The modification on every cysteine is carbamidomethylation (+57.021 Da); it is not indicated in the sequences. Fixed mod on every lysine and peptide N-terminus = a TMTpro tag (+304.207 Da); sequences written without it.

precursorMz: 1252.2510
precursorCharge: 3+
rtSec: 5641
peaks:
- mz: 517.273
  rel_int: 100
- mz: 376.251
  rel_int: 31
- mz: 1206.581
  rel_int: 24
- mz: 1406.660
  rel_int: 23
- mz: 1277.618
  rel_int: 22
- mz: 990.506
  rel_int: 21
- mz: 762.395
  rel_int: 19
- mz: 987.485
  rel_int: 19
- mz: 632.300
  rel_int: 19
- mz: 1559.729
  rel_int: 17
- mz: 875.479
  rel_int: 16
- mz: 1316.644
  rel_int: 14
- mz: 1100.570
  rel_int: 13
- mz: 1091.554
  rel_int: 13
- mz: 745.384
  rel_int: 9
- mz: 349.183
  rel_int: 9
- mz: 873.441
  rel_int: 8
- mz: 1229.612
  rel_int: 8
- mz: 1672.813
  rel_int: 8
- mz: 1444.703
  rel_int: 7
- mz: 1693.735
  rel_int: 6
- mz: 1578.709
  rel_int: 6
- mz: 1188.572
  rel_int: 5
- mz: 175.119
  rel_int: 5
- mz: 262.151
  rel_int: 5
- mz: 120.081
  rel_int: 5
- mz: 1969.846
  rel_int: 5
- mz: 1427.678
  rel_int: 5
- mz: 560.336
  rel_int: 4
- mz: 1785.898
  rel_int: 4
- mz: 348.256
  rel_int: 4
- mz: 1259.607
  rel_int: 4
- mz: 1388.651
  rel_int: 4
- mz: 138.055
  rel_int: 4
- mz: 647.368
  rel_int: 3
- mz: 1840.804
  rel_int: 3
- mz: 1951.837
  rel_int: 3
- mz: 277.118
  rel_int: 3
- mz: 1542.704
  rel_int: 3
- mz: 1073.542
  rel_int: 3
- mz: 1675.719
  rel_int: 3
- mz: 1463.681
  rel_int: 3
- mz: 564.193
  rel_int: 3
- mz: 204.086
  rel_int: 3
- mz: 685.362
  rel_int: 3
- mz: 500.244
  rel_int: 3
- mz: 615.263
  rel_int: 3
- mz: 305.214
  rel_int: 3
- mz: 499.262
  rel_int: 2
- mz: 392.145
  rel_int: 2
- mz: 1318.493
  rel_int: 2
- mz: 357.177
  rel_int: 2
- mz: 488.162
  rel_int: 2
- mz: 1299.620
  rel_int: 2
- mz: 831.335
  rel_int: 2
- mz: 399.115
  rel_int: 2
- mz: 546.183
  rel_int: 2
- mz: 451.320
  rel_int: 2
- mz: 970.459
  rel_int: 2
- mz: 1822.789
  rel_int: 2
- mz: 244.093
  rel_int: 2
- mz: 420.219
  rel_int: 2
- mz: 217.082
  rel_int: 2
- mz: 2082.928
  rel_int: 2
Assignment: APSSDLDTDAEGDDFELLDQSELNQLDPASSR
P(correct): 0.99
Modifications: only the fixed ones | Calculated mass: 3753.7302 Da | Error: +0.3 ppm | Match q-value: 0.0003 | Organism: Rattus norvegicus | Residues the ladder does not order: P2-S3
Ions assigned: y1 175.119, y2 262.151, y3 349.183, y4 420.219, y5 517.273, y6 632.300, y7 745.384, y8 873.441, y9 987.485, y10 1100.570, y11 1229.612, y12 1316.644, y13 1444.703, y14 1559.729, y15 1672.813, y16 1785.898, b1 376.251, b3 560.336, b4 647.368, b5 762.395, b6 875.479, b7 990.506, b8 1091.554, b9 1206.581, b10 1277.618, b11 1406.660, b12 1463.681, b13 1578.709, b14 1693.735, b15 1840.804, b16 1969.846, b17 2082.928, y5-H2O 499.262, y5-NH3 500.244, y9-NH3 970.459, y12-NH3 1299.620, y13-NH3 1427.678, y14-NH3 1542.704, b8-H2O 1073.542, b9-H2O 1188.572, b10-H2O 1259.607, b11-H2O 1388.651, b14-H2O 1675.719, b15-H2O 1822.789, b16-H2O 1951.837, a1 348.256, int DT 217.082, int DQ 244.093, int FE 277.118, int LDQ 357.177, int DFE 392.145, int PSSDLD 615.263, immonium F 120.081, tag ion 305.214

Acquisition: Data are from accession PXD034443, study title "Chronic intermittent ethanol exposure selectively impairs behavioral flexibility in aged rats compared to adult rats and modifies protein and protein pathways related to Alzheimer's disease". Source organism: Rattus norvegicus. Experimental condition: material: hippocampus; time: aged (70 weeks old at start); tmt mix: ethanol gavage and water gavage rats; fraction: 2. The sample was digested using trypsin. Recorded on Q Exactive HF.